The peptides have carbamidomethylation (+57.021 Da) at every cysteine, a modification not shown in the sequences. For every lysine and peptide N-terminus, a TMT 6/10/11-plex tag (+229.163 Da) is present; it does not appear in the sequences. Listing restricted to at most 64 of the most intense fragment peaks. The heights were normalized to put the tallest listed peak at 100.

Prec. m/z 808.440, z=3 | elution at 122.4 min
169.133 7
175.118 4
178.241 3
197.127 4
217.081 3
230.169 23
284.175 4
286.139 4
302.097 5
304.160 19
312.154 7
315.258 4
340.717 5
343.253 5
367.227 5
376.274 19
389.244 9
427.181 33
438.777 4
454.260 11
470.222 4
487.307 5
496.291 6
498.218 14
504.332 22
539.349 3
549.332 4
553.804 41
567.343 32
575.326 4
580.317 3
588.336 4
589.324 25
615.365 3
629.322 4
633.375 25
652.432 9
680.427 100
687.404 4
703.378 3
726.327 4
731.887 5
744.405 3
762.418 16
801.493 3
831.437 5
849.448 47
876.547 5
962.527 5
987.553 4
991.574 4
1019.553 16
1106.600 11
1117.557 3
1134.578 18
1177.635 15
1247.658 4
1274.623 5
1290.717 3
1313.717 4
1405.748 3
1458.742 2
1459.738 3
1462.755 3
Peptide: HSLLPVDDAINGLSEEQK (firm, 99%)
Modified residues: only the fixed ones
Explained intensity: 82%
Backbone bonds with an ion: 17 of 17
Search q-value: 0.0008
Source protein: Isovaleryl-CoA dehydrogenase, mitochondrial (IVD, A0ABI7Y7Z3)
Measured neutral mass: 2422.298 Da
Specificity: one end was not made by the enzyme
Order taken from the database: none
Annotation: 680.427 b4; 849.448 y5; 553.804 b8²⁺; 427.181 internal-PVDD; 567.343 b3; 633.375 y3; 589.324 b9²⁺; 230.169 whole tag; 504.332 y2; 376.274 y1; 762.418 y4; 1019.553 y7; 1177.635 b9; 498.218 internal-PVDDA; 1106.600 b8; 454.260 b2; 389.244 b5²⁺; 652.432 a4; 169.133 internal-PV-CO; 312.154 internal-PVD; 496.291 b7²⁺; 962.527 y6; 302.097 internal-DDA; 876.547 b6; 487.307 y2-NH3; 340.717 b4²⁺; 831.437 y5-H2O; 367.227 b1; 991.574 b7; 197.127 internal-PV; 549.332 b3-H2O; 438.777 b6²⁺; 284.175 b3²⁺; 1290.717 b10; 615.365 y3-H2O; 217.081 internal-SE; 580.317 b9-H2O²⁺; 744.405 y4-H2O; 539.349 a3

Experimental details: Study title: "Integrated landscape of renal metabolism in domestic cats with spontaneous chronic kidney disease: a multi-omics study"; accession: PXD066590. The sample is from Felis catus. Experimental condition: material: kidney cortex. Proteolysis: trypsin. Acquisition was done on Orbitrap Fusion Lumos.